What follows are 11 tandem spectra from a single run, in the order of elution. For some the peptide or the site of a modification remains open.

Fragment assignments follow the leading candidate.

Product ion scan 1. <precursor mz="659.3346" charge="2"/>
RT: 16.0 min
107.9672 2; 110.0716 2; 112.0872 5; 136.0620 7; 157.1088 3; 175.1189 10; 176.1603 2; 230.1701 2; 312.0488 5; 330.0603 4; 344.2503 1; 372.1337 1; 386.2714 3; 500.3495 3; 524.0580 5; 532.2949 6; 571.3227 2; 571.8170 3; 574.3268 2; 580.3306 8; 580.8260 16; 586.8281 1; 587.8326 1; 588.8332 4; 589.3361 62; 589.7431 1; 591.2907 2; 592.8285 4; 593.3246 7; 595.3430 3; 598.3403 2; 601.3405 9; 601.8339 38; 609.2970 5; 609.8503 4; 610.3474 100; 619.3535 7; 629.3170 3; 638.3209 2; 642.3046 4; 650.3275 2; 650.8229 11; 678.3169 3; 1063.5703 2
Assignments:
* 112.0872 = R-17 immonium
* 157.1088 = y1-18
* 175.1189 = y1
* 230.1701 = whole tag
* 386.2714 = b1
* 591.2907 = y5-18
* 609.2970 = y5
* 610.3474 = parent-98^2
* 650.3275 = parent-18^2
* 650.8229 = parent-17^2
* 678.3169 = y6-98
First choice: [TMT6plex]-RRS[Phospho]PSYSR
Confidence: 0.95
Calculated mass: 1316.6553 Da; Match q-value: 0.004; Observed mass: 1316.655 Da; Residues whose order the peaks leave open: R2-S3, P4-S7

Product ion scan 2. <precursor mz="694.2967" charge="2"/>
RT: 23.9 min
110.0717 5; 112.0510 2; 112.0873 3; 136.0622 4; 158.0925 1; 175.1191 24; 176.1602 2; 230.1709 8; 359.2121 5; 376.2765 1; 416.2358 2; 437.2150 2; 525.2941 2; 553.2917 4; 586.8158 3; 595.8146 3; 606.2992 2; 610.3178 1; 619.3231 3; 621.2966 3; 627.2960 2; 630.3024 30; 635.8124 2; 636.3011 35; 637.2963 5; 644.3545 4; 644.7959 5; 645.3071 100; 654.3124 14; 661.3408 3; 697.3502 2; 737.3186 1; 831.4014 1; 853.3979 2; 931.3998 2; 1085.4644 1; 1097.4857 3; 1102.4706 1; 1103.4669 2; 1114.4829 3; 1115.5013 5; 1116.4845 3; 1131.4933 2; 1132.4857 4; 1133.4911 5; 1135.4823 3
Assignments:
* 110.0717 = H immonium
* 112.0873 = R-17 immonium
* 158.0925 = y1-17
* 175.1191 = y1
* 230.1709 = whole tag
* 359.2121 = b1
* 416.2358 = b2
* 437.2150 = y3
* 525.2941 = a3
* 553.2917 = b3
* 610.3178 = b4
* 645.3071 = parent-98^2
* 697.3502 = b5
* 737.3186 = y7-98
* 853.3979 = b7-98
* 931.3998 = y9-98
* 1115.5013 = b9-98
First choice: [TMT6plex]-EGHGSSS[Phospho]FDR
Confidence: 0.50
Alternative assignments: [TMT6plex]-EGHGSS[Phospho]SFDR (0.45); [TMT6plex]-EGHGS[Phospho]SSFDR (0.05)
Taxon: Mus musculus; Observed mass: 1386.579 Da

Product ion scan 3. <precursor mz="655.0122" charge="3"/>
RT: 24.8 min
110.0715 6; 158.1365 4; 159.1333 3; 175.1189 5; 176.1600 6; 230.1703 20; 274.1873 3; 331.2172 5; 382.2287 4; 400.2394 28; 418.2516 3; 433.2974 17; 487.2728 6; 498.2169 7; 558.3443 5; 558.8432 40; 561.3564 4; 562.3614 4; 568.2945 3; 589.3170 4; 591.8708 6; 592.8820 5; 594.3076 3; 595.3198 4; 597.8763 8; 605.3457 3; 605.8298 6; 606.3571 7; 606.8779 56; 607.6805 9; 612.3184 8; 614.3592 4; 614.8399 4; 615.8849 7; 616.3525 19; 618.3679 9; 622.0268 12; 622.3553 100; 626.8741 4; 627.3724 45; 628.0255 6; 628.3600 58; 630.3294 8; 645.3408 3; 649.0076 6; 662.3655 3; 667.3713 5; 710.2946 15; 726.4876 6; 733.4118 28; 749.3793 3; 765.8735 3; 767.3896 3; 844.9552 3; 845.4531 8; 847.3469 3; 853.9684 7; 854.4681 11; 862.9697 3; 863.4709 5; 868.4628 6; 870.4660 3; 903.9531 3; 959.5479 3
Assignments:
* 110.0715 = H immonium
* 230.1703 = whole tag
* 331.2172 = b1
* 400.2394 = b2-98
* 433.2974 = y2
* 498.2169 = b2
* 558.8432 = y6^2
* 612.3184 = b4-98
* 618.3679 = y7-18^2
* 622.3553 = parent-98^3
* 627.3724 = y7^2
* 645.3408 = y4-17
* 649.0076 = parent-18^3
* 662.3655 = y4
* 710.2946 = b4
* 733.4118 = y9^2
* 749.3793 = b5-98
* 765.8735 = b9^2
* 847.3469 = b5
First choice: [TMT6plex]-TS[Phospho]PDHPK[TMT6plex]NDGK[TMT6plex]
Confidence: 0.99
Calculated mass: 1962.0180 Da; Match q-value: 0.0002; Taxon: Mus musculus; Observed mass: 1962.015 Da; Residues whose order the peaks leave open: P3-D4, P6-K7, N8-D9, G10-K11

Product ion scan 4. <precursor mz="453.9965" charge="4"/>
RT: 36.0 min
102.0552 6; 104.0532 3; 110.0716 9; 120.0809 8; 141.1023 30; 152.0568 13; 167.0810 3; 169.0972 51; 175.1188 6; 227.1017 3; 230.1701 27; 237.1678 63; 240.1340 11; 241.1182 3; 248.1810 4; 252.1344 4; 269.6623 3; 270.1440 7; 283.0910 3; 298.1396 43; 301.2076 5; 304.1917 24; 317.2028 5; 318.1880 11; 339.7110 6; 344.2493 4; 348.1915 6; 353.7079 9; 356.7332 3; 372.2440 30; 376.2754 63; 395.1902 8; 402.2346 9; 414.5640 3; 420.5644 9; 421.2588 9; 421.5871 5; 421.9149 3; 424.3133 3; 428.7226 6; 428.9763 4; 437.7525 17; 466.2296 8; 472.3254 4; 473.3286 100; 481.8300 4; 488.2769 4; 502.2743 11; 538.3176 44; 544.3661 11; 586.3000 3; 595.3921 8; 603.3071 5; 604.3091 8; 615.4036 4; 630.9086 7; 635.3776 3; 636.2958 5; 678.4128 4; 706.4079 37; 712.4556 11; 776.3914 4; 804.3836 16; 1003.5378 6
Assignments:
* 102.0552 = E immonium
* 141.1023 = AP-28 internal
* 169.0972 = AP internal
* 227.1017 = EP internal
* 230.1701 = whole tag
* 237.1678 = y2^2
* 240.1340 = APA internal
* 298.1396 = PAE internal
* 301.2076 = b1
* 344.2493 = a2
* 356.7332 = y5^2
* 372.2440 = b2
* 376.2754 = y1
* 395.1902 = PAEP internal
* 466.2296 = PAPAE internal
* 473.3286 = y2
* 538.3176 = b4-98
* 544.3661 = y3
* 615.4036 = y4
* 635.3776 = b5-98
* 636.2958 = b4
* 706.4079 = b6-98
* 712.4556 = y5
* 776.3914 = a6
* 804.3836 = b6
* 1003.5378 = b9-98
First choice: [TMT6plex]-AAPS[Phospho]PAPAEPAAPK[TMT6plex]
Confidence: 0.99
Calculated mass: 1811.9588 Da; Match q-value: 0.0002; Taxon: Mus musculus; Observed mass: 1811.957 Da; Residues whose order the peaks leave open: P3-S4, P5-A6, P7-E9

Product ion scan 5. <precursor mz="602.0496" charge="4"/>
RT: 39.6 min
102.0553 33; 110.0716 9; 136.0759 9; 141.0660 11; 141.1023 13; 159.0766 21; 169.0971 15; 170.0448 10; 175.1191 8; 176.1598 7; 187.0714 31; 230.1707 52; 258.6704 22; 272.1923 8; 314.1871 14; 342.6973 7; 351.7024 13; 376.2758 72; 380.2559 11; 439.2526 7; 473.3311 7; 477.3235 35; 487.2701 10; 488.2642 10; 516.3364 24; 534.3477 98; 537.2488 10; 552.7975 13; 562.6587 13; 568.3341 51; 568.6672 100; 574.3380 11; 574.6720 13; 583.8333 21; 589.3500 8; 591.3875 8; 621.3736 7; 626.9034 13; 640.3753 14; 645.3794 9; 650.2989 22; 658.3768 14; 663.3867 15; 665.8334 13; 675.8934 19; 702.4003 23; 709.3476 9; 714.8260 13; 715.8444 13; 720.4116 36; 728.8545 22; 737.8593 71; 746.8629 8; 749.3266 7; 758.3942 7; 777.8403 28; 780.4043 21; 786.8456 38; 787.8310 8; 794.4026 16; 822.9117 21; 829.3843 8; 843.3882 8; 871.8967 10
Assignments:
* 102.0553 = E immonium
* 141.0660 = GT-18 internal
* 159.0766 = GT internal
* 187.0714 = GE internal
* 230.1707 = whole tag
* 258.6704 = y3-18^2
* 351.7024 = y5-18^2
* 376.2758 = y1
* 477.3235 = y2
* 487.2701 = b3-98
* 488.2642 = b7-98^2
* 516.3364 = y3-18
* 534.3477 = y3
* 537.2488 = b7^2
* 645.3794 = y4-18
* 650.2989 = b9^2
* 663.3867 = y4
* 665.8334 = b10-98^2
* 702.4003 = y5-18
* 709.3476 = b11-98^2
* 714.8260 = b10^2
* 720.4116 = y5
* 737.8593 = b12-98^2
* 749.3266 = b11-18^2
* 777.8403 = b12-18^2
* 786.8456 = b12^2
* 794.4026 = b13-98^2
* 822.9117 = b14-98^2
* 843.3882 = b13^2
* 871.8967 = b14^2
First choice: [TMT6plex]-S[Phospho]TSFRQGPEESGLGEGTK[TMT6plex]
Confidence: 0.55
Alternative assignments: [TMT6plex]-STS[Phospho]FRQGPEESGLGEGTK[TMT6plex] (0.25); [TMT6plex]-ST[Phospho]SFRQGPEESGLGEGTK[TMT6plex] (0.20)
Taxon: Mus musculus; Observed mass: 2404.169 Da

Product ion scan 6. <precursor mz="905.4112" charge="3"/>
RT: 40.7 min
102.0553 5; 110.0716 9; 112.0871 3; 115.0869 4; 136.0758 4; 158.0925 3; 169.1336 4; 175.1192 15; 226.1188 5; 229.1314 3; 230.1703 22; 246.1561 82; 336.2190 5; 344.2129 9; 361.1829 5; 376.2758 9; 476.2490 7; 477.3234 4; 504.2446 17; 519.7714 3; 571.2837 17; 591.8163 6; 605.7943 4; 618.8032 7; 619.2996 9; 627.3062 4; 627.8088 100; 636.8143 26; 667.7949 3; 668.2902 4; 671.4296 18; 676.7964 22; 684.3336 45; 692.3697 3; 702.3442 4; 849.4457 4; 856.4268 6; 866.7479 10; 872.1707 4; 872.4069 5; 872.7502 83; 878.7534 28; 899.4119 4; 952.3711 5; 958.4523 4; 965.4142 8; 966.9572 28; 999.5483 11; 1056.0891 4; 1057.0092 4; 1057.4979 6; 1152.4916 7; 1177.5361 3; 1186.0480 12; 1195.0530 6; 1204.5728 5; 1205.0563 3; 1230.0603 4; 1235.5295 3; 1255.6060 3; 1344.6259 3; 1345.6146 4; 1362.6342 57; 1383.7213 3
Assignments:
* 102.0553 = E immonium
* 112.0871 = R-17 immonium
* 158.0925 = y1-17
* 175.1192 = y1
* 229.1314 = y2-17
* 230.1703 = whole tag
* 246.1561 = y2
* 344.2129 = b1
* 361.1829 = y3
* 476.2490 = a2
* 504.2446 = b2
* 519.7714 = b7-98^2
* 571.2837 = PTRTD internal
* 627.8088 = b9-98^2
* 667.7949 = b9-18^2
* 668.2902 = b9-17^2
* 676.7964 = b9^2
* 684.3336 = b4-98
* 872.7502 = parent-98^3
* 899.4119 = parent-18^3
* 952.3711 = y8
* 958.4523 = y17-17^2
* 966.9572 = y17^2
* 1057.0092 = y19-98^2
* 1152.4916 = y10
* 1186.0480 = b19-98^2
* 1344.6259 = y12-18
* 1345.6146 = y12-17
* 1362.6342 = y12
First choice: [TMT6plex]-NC[Carbamidomethyl]PT[Phospho]PTRTDPISLSNC[Carbamidomethyl]TEDAR
Confidence: 0.85
Alternative assignments: [TMT6plex]-NC[Carbamidomethyl]PTPT[Phospho]RTDPISLSNC[Carbamidomethyl]TEDAR (0.10)
Calculated mass: 2713.2040 Da; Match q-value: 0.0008; Taxon: Mus musculus; Observed mass: 2713.212 Da; Residues whose order the peaks leave open: P3-T4, P5-D9, P10-I11, S12-L13, S14-E18

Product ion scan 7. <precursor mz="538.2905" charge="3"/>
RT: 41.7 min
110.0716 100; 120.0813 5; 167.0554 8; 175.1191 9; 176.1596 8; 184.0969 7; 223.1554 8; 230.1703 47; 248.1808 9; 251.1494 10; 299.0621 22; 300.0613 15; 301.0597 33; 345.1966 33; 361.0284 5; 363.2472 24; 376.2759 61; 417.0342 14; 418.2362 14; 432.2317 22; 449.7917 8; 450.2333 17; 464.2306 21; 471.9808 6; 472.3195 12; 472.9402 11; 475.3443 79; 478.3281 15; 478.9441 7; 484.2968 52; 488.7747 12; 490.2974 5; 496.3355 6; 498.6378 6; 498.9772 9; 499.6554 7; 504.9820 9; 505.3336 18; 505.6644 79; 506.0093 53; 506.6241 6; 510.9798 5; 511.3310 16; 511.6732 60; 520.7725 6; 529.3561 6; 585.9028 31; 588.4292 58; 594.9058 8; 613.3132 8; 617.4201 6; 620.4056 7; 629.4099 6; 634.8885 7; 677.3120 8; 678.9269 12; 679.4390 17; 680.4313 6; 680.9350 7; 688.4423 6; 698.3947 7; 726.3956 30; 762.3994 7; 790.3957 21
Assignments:
* 110.0716 = H immonium
* 230.1703 = whole tag
* 363.2472 = y4^2
* 376.2759 = y1
* 464.2306 = b7-98^2
* 475.3443 = y2
* 520.7725 = b8-98^2
* 588.4292 = y3
* 677.3120 = b5-98
* 790.3957 = b6-98
First choice: [TMT6plex]-S[Phospho]SM[Oxidation]SGLHLVK[TMT6plex]
Confidence: 0.40
Alternative assignments: [TMT6plex]-SS[Phospho]M[Oxidation]SGLHLVK[TMT6plex] (0.35); [TMT6plex]-SSM[Oxidation]S[Phospho]GLHLVK[TMT6plex] (0.25)
Taxon: Mus musculus; Observed mass: 1611.850 Da

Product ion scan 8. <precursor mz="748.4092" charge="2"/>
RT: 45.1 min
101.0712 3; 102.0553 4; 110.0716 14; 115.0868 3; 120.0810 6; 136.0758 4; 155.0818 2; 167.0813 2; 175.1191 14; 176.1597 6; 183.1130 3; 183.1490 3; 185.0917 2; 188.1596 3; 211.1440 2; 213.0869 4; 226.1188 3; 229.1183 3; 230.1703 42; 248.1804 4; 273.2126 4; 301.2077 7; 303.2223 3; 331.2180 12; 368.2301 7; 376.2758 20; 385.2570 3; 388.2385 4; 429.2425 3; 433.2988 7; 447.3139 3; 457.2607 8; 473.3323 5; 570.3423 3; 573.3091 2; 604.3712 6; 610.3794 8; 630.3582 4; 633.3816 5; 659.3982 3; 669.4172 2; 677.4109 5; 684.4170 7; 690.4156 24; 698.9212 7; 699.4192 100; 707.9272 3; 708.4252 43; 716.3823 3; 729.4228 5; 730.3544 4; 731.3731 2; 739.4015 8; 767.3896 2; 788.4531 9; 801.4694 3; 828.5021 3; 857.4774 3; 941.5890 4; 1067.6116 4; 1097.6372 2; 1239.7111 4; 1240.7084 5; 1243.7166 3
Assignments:
* 175.1191 = y1
* 230.1703 = whole tag
* 273.2126 = a1
* 301.2077 = b1
* 368.2301 = y3-17
* 385.2570 = y3
* 388.2385 = b2
* 457.2607 = b3-98
* 570.3423 = b4-98
* 630.3582 = y6
* 669.4172 = b5-98
* 699.4192 = parent-98^2
* 729.4228 = y7
* 739.4015 = parent-18^2
* 767.3896 = b5
* 828.5021 = y8
* 941.5890 = y9
* 1097.6372 = y11-98
First choice: [TMT6plex]-ASS[Phospho]IVVSGTPIR
Confidence: 0.98
Calculated mass: 1494.8010 Da; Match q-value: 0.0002; Taxon: Mus musculus; Observed mass: 1494.804 Da; Residues whose order the peaks leave open: S7-T9, P10-I11

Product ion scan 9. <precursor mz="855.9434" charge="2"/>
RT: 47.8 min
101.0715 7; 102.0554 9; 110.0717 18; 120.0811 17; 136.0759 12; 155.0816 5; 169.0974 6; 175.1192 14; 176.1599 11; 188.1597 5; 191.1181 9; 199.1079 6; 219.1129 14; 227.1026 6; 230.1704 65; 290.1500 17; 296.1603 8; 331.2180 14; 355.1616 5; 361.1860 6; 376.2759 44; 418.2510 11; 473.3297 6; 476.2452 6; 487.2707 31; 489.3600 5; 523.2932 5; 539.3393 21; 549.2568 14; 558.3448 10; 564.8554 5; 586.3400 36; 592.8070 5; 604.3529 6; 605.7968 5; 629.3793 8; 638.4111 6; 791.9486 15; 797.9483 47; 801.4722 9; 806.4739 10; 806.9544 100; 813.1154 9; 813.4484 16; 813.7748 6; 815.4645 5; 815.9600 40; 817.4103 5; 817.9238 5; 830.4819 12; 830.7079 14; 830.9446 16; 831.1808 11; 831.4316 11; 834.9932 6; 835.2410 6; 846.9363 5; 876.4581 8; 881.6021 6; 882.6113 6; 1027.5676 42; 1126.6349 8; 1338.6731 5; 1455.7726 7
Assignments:
* 102.0554 = E immonium
* 136.0759 = Y immonium
* 230.1704 = whole tag
* 331.2180 = b1
* 376.2759 = y1
* 418.2510 = b2
* 487.2707 = b3-98
* 539.3393 = y2
* 586.3400 = b4-98
* 638.4111 = y3
* 801.4722 = y4
* 806.9544 = parent-98^2
* 846.9363 = parent-18^2
* 1027.5676 = y6
* 1126.6349 = y7
First choice: [TMT6plex]-TSS[Phospho]VPEYVYK[TMT6plex]
Confidence: 0.98
Calculated mass: 1709.8683 Da; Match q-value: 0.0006; Taxon: Mus musculus; Observed mass: 1709.872 Da; Residues whose order the peaks leave open: P5-E6

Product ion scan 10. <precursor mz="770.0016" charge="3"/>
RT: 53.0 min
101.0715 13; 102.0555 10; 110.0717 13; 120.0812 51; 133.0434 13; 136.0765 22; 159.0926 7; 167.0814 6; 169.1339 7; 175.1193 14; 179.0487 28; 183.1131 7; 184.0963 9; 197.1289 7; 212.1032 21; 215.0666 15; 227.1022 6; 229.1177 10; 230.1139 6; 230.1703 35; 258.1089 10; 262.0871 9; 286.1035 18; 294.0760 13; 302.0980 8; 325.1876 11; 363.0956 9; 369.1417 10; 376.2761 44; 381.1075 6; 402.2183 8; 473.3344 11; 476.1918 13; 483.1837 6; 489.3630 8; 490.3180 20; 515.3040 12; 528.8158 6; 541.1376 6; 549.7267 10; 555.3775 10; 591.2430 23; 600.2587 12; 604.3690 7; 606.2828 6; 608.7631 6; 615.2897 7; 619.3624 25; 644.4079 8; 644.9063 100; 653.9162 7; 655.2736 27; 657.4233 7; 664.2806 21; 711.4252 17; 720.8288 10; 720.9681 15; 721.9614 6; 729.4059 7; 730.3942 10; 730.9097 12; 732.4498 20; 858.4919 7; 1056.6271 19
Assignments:
* 101.0715 = Q immonium
* 102.0555 = E immonium
* 110.0717 = H immonium
* 120.0812 = F immonium
* 133.0434 = C(cam) immonium
* 179.0487 = y1
* 230.1703 = whole tag
* 294.0760 = y2
* 363.0956 = y3-18
* 381.1075 = y3
* 476.1918 = b7^2
* 541.1376 = y4
* 549.7267 = b8^2
* 591.2430 = b9-18^2
* 615.2897 = b10-98^2
* 655.2736 = b10-18^2
* 664.2806 = b10^2
* 720.8288 = b11^2
First choice: [TMT6plex]-SGHSS[Phospho]GEFTQILLTC[Carbamidomethyl]SDC[Carbamidomethyl]
Confidence: 0.40
Alternative assignments: [TMT6plex]-SGHS[Phospho]SGEFTQILLTC[Carbamidomethyl]SDC[Carbamidomethyl] (0.35); [TMT6plex]-S[Phospho]GHSSGEFTQILLTC[Carbamidomethyl]SDC[Carbamidomethyl] (0.20)
Taxon: Mus musculus; Observed mass: 2306.983 Da

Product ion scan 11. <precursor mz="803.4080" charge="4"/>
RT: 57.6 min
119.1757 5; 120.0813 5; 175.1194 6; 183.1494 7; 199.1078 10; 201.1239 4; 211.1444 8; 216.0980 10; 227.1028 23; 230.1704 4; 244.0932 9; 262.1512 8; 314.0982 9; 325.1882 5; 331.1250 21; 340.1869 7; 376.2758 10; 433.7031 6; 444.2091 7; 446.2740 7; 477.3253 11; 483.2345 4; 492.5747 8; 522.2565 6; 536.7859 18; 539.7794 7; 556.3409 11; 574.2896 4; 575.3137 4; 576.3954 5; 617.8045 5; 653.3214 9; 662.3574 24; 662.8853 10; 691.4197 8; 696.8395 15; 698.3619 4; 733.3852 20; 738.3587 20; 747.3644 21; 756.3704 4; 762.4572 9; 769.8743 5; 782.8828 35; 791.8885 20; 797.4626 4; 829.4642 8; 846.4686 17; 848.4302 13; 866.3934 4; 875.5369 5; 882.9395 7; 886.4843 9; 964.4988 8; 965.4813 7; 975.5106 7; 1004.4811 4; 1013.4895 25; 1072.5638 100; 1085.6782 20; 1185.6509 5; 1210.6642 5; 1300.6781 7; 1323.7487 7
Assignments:
* 175.1194 = y1
* 183.1494 = IP-28 internal
* 199.1078 = PE-28 internal
* 201.1239 = IS internal
* 211.1444 = IP internal
* 216.0980 = SQ internal
* 227.1028 = PE internal
* 230.1704 = whole tag
* 244.0932 = QD internal
* 262.1512 = y2
* 331.1250 = SQD internal
* 340.1869 = IPE internal
* 433.7031 = b5^2
* 444.2091 = LSQD internal
* 446.2740 = y4
* 483.2345 = b6^2
* 536.7859 = y10^2
* 539.7794 = b7^2
* 556.3409 = b3-98
* 574.2896 = b8-18^2
* 575.3137 = y5
* 617.8045 = b9-18^2
* 653.3214 = b10-18^2
* 696.8395 = b11-18^2
* 733.3852 = y7
* 747.3644 = b12-18^2
* 756.3704 = b12^2
* 782.8828 = b13-18^2
* 791.8885 = b13^2
* 846.4686 = y8
* 848.4302 = b14^2
* 866.3934 = b5
* 882.9395 = b15-18^2
* 964.4988 = b17-98^2
* 975.5106 = y9
* 1004.4811 = b17-18^2
* 1013.4895 = b17^2
* 1072.5638 = y10
* 1185.6509 = y11
* 1300.6781 = y12
First choice: [TMT6plex]-TRS[Phospho]PDVISSASTALSQDIPEIASEALSR
Confidence: 0.90
Alternative assignments: [TMT6plex]-T[Phospho]RSPDVISSASTALSQDIPEIASEALSR (0.10)
Calculated mass: 3209.6020 Da; Taxon: Mus musculus; Observed mass: 3209.603 Da; Residues whose order the peaks leave open: T1-D5, S8-T12, S15-Q16, A22-S23, A25-L26

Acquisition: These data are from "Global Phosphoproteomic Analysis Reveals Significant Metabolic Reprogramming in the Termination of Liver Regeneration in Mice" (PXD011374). The sample was taken from Mus musculus. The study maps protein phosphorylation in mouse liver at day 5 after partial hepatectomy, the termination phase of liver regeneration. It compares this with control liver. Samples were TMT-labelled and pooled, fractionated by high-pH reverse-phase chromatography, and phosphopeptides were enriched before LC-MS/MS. Conditions of this sample: material: liver; extract: phosphopeptides (IMAC enrichment). Digestion of the proteins employed trypsin. These are HCD spectra acquired on Q Exactive Plus.